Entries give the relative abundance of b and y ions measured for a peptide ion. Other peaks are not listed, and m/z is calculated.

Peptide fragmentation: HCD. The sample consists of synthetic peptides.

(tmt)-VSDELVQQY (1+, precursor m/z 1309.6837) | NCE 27
310.140;10 = y2
329.239;80 = b1
416.271;40 = b2
438.198;20 = y3
531.298;250 = b3
660.340;260 = b4
773.424;569 = b5
872.493;999 = b6
981.452;20 = y8
1000.551;599 = b7
1128.610;519 = b8

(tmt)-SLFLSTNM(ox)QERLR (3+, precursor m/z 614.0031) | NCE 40
175.119;450 = y1
222.656;200 = y3++
287.177;20 = y4++
288.203;130 = y2
317.202;190 = b1
351.206;70 = y5++
430.286;579 = b2
444.304;50 = y3
573.347;30 = y4
577.355;999 = b3
690.439;400 = b4
701.405;40 = y5
776.903;10 = b11++
777.471;210 = b5
878.518;60 = b6
992.561;70 = b7
1139.597;20 = b8

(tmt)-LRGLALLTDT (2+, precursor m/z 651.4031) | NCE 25
120.066;10 = y1
235.092;50 = y2
336.140;30 = y3
427.295;40 = b6++
449.224;20 = y4
483.837;130 = b7++
534.361;180 = b8++
591.874;999 = b9++
853.582;30 = b6
966.666;80 = b7
1067.714;30 = b8

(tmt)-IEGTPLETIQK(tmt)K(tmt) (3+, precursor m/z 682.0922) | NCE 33
343.254;390 = b1
367.270;90 = y2++
376.276;380 = y1
431.300;240 = y3++
472.297;330 = b2
487.842;200 = y4++
529.318;120 = b3
538.366;529 = y5++
602.887;120 = y6++
630.366;669 = b4
659.429;30 = y7++
707.955;999 = y8++
733.534;180 = y2
758.479;120 = y9++
786.990;470 = y10++
835.000;300 = b11++
840.503;200 = b6
851.511;929 = y11++
861.592;340 = y3
969.545;270 = b7
974.676;120 = y4
1070.593;160 = b8
1075.724;130 = y5
1183.677;30 = b9
1204.767;90 = y6
1311.736;40 = b10
1414.903;190 = y8

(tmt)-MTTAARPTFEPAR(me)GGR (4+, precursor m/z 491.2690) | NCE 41
175.119;150 = y1
230.143;20 = y4++
232.140;30 = y2
265.662;20 = y5++
289.162;300 = y3
314.188;999 = y6++
361.211;220 = b1
378.709;50 = y7++
431.244;180 = b6++
452.243;100 = y8++
462.258;160 = b2
467.257;30 = y13+++
500.939;20 = y14+++
502.767;200 = y9++
530.295;190 = b8++
534.622;80 = y15+++
551.294;699 = y10++
563.306;290 = b3
596.652;50 = b15+++
603.829;170 = b9++
627.369;80 = y6
634.343;290 = b4
668.350;300 = b10++
705.380;120 = b5
801.429;40 = y15++

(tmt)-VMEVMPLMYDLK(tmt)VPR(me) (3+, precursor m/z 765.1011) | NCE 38
189.135;170 = y1
286.187;260 = y2
329.239;490 = b1
371.760;50 = y4++
385.256;100 = y3
428.303;999 = y5++
460.279;190 = b2
485.816;110 = y6++
567.348;90 = y7++
589.322;679 = b3
632.868;100 = y8++
688.390;889 = b4
737.936;509 = y10++
742.514;90 = y4
803.457;180 = y11++
819.431;959 = b5
852.991;90 = y12++
855.598;170 = y5
916.483;30 = b6
917.512;80 = y13++
955.024;180 = b12++
970.625;120 = y6
983.032;180 = y14++
1004.558;100 = b13++
1029.567;220 = b7
1133.688;190 = y7
1160.608;50 = b8
1264.729;130 = y8
1377.812;40 = y9
1438.698;100 = b10
1474.865;320 = y10
1605.906;80 = y11

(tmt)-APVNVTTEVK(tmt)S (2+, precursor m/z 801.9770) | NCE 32
301.207;819 = b1
398.260;50 = b2
463.308;210 = y2
497.328;110 = b3
562.376;200 = y3
611.371;180 = b4
651.877;100 = y10++
691.419;100 = y4
710.440;180 = b5
749.456;400 = b10++
792.466;240 = y5
811.488;90 = b6
893.514;480 = y6
912.535;40 = b7
992.583;150 = y7
1041.578;160 = b8
1106.625;250 = y8
1140.646;120 = b9
1205.694;60 = y9
1302.747;999 = y10

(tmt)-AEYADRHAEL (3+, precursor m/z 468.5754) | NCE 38
132.102;240 = y1
261.145;10 = y2
301.207;190 = b1
430.250;629 = b2
468.243;999 = b6++
469.241;120 = y4
536.772;819 = b7++
572.291;270 = b8++
593.313;230 = b3
625.342;30 = y5
636.812;170 = b9++
664.350;80 = b4
740.369;60 = y6
779.377;180 = b5
811.406;50 = y7
935.478;60 = b6

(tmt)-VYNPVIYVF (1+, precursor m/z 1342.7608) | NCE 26
329.239;80 = b1
492.302;120 = b2
606.345;480 = b3
703.398;70 = b4
737.423;60 = y6
802.466;589 = b5
851.466;10 = y7
915.550;999 = b6
1078.613;829 = b7
1177.682;879 = b8

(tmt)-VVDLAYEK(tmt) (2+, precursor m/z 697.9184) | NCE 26
329.239;420 = b1
376.276;320 = y1
428.307;270 = b2
505.318;70 = y2
543.334;889 = b3
656.418;230 = b4
668.382;360 = y3
727.455;280 = b5
739.419;310 = y4
852.503;999 = y5
890.518;80 = b6
967.530;320 = y6
1019.561;210 = b7
1066.598;470 = y7

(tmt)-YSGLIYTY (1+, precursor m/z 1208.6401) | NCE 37
182.081;10 = y1
283.129;20 = y2
393.234;230 = b1
480.266;250 = b2
537.287;809 = b3
650.371;999 = b4
763.455;340 = b5
926.518;90 = b6
1027.566;30 = b7